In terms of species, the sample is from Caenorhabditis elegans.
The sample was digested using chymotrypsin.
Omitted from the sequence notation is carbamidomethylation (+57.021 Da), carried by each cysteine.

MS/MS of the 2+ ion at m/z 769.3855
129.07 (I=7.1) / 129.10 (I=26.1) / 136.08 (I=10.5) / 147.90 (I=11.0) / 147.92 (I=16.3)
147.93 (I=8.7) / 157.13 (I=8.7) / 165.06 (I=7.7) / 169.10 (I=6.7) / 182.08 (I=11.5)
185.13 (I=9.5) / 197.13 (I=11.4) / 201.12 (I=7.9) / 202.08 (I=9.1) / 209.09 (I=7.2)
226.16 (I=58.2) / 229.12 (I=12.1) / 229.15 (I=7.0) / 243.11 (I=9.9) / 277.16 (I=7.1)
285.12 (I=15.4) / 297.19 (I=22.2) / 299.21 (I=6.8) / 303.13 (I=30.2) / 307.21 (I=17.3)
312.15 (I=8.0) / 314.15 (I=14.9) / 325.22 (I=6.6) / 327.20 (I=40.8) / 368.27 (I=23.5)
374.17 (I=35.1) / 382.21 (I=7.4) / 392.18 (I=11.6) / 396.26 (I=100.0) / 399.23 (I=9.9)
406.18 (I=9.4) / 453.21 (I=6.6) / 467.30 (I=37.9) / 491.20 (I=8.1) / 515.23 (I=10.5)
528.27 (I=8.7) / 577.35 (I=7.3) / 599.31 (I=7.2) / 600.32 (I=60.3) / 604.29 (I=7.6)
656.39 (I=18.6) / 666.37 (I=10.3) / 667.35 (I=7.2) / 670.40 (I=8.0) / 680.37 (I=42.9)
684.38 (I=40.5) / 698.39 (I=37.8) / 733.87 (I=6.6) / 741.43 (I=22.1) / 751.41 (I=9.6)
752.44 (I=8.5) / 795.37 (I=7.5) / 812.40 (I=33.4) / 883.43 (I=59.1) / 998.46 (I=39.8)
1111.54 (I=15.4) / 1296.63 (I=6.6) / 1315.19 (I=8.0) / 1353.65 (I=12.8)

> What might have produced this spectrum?
#1 IAGGQIDAPDYRVY, 0.99

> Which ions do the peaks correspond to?
y4 600.32
y7 883.43
y8 998.46
y6 812.40
y9 1111.54
int(AGGQ) 314.15
y12 1353.65
y1 182.08
Imm-Y 136.08
int(GGQ) 243.11
b2 185.13
a2 157.13
y6-NH3 795.37
y11 1296.63

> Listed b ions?
b2.

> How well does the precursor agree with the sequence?
Theory gives m/z 769.3859; the error is then -0.5 ppm.

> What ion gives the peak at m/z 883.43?
m/z 883.43 is labelled y7, which refers to the last 7 residues (APDYRVY), charge 1+.

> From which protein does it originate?
Enoyl reductase (ER) domain-containing protein (CELE_ZK829.7, Q23624), residues 311 to 324.